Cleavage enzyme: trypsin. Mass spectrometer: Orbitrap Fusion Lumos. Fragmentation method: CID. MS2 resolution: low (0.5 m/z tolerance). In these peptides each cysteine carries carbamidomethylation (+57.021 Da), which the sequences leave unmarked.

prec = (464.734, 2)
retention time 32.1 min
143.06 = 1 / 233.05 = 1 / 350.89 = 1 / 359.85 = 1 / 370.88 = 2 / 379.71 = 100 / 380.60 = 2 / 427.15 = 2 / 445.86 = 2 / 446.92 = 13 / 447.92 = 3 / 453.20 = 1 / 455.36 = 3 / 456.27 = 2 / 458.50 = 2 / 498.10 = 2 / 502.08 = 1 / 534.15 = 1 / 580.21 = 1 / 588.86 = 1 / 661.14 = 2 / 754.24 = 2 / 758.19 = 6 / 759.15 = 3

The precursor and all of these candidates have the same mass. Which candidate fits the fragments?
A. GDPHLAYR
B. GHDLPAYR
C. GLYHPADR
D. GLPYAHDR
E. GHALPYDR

GLPYAHDR, choice D. b and y ions with a match: 1 for A, 1 for B, 4 for C, 7 for D and 2 for E.

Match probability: 0.99
Peak labels:
ion	m/z
y4	498.10
y6	758.19
y6++	379.71
b7	754.24
y6 iso1	759.15